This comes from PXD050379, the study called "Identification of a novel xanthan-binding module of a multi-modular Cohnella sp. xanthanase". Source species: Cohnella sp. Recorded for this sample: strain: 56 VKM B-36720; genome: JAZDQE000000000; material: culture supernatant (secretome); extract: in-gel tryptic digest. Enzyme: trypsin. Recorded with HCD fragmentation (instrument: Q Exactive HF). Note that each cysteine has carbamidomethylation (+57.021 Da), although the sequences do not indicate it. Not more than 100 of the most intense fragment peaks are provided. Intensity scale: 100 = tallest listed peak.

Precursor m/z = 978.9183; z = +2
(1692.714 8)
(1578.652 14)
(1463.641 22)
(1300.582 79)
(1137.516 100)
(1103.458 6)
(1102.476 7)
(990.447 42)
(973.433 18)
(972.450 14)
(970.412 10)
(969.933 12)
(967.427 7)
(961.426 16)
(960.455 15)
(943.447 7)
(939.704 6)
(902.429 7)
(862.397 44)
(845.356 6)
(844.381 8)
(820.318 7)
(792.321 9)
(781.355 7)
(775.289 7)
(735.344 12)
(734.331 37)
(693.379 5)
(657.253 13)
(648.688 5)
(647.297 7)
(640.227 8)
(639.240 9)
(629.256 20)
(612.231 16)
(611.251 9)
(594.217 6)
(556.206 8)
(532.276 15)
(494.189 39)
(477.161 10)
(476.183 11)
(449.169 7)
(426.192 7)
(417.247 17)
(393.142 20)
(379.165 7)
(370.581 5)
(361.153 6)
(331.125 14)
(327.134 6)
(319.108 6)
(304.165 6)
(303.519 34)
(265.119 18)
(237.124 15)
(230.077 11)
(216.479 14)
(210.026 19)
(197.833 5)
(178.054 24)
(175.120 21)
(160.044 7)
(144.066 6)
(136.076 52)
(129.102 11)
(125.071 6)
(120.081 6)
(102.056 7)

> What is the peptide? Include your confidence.
#1 YTNDYYFQQSDDLER - 99%

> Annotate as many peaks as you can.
{"102.056": "imm E", "120.081": "imm F", "136.076": "imm Y", "175.120": "y1", "230.077": "ND internal", "237.124": "a2", "265.119": "b2", "304.165": "y2", "327.134": "YY internal", "331.125": "TND internal", "361.153": "b3-H2O", "379.165": "b3", "393.142": "NDY internal", "417.247": "y3", "476.183": "b4-H2O", "477.161": "b4-NH3", "494.189": "b4", "532.276": "y4", "556.206": "NDYY internal", "629.256": "a5", "639.240": "b5-H2O", "640.227": "b5-NH3", "647.297": "y5", "657.253": "b5", "734.331": "y6", "792.321": "a6", "820.318": "b6", "844.381": "y7-H2O", "845.356": "y7-NH3", "862.397": "y7", "970.412": "prec-NH3++", "972.450": "y8-H2O", "973.433": "y8-NH3", "990.447": "y8", "1137.516": "y9", "1300.582": "y10", "1463.641": "y11", "1578.652": "y12", "1692.714": "y13"}

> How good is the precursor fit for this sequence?
The calculated m/z is 978.9160, so the error is +2.4 ppm.

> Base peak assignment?
The peak at m/z 1137.516 belongs to y9, i.e. the last 9 residues (FQQSDDLER), charge 1+.